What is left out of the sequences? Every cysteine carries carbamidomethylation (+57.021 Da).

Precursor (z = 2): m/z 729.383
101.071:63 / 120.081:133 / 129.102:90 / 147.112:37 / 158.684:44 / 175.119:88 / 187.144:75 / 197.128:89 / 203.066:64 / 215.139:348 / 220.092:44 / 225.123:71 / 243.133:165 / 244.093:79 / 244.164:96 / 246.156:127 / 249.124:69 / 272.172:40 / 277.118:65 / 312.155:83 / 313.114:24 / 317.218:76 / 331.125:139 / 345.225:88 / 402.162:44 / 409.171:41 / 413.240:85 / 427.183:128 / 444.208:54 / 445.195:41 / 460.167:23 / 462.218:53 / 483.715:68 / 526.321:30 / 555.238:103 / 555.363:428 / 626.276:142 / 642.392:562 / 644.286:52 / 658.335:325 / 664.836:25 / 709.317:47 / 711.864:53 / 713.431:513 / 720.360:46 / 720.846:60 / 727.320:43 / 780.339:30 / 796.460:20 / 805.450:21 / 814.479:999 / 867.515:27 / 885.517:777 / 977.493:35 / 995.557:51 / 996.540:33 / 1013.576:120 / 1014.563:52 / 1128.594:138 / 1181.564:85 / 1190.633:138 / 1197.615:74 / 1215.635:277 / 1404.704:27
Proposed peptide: ELSDQATASPIVAR, 99%
Mods: none; Molecular formula: C61H104N18O23; Monoisotopic mass: 1456.7522 Da; Share of listed intensity explained: 74%; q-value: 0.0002; Observed mass: 1456.751 Da; Residues whose order the peaks leave open: E1-L2, P10-I11
Peak annotations:
814.479	y8
885.517	y9
642.392	y6
713.431	y7
555.363	y5
215.139	a2
1215.635	y12
243.133	b2
626.276	b6-H2O
331.125	int(SDQ)
1128.594	y11
427.183	b4-H2O
246.156	y2
1013.576	y10
555.238	b5-H2O
175.119	y1
345.225	y3
312.155	b3-H2O
244.093	int(DQ)
1197.615	y12-H2O
225.123	b2-H2O
203.066	int(SD)
101.071	imm(Q)
444.208	int(LSDQ)
644.286	b6
995.557	y10-H2O
402.162	int(SDQA)
727.320	b7-H2O
445.195	b4
996.540	y10-NH3
867.515	y9-H2O
313.114	int(SDQ-H2O)
796.460	y8-H2O

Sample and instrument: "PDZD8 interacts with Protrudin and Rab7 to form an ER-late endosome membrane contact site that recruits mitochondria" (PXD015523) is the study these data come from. Species: Homo sapiens. Recorded for this sample: strain: HCT116; material: cells; treatment: DSP crosslinking; extract: immunoprecipitation, on-bead tryptic digest. The digest was prepared with trypsin. Measured on Q Exactive Plus. The peak lists were processed by MaxQuant, which moves fragments of known charge to their 1+ m/z.